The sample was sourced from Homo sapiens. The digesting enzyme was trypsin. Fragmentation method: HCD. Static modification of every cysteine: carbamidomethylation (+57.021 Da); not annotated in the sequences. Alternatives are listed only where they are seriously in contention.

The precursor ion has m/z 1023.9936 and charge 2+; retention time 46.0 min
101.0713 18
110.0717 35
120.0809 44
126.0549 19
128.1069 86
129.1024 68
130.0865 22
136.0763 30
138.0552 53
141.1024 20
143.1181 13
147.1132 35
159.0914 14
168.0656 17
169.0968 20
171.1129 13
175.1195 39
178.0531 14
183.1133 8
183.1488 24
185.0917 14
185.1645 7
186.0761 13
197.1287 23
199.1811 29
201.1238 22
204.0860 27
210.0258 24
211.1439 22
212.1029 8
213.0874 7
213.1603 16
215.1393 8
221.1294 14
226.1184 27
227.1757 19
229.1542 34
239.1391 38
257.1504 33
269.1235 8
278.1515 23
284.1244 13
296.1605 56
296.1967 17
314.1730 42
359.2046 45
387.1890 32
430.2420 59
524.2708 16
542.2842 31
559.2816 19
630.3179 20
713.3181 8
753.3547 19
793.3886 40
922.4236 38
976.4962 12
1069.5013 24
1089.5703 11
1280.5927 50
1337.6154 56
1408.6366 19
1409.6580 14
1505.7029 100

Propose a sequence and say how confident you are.
[+42.0106]-ITGLDPAGPNFEYAEAPSR (99%)

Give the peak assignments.
120.0809 = Imm-F, 128.1069 = a1, 136.0763 = Imm-Y, 141.1024 = int(PA-CO), 143.1181 = int(GL-CO), 169.0968 = int(PA), 171.1129 = int(GL), 175.1195 = y1, 185.0917 = int(PS), 212.1029 = int(PN), 213.0874 = int(DP), 226.1184 = int(PAG), 229.1542 = a2, 239.1391 = b2-H2O, 257.1504 = b2, 269.1235 = int(GPN), 284.1244 = int(DPA), 296.1605 = b3-H2O, 314.1730 = b3, 359.2046 = y3, 387.1890 = int(TGLD), 430.2420 = y4, 524.2708 = b5-H2O, 542.2842 = b5, 559.2816 = y5, 630.3179 = y6, 753.3547 = y14++, 793.3886 = y7, 922.4236 = y8, 1069.5013 = y9, 1280.5927 = y11, 1337.6154 = y12, 1408.6366 = y13, 1505.7029 = y14

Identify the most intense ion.
mz=1505.7029; ion=y14; description=the last 14 residues (PAGPNFEYAEAPSR), charge 1+

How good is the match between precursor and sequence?
The m/z should be 1023.9920 in theory, so the error is +1.6 ppm.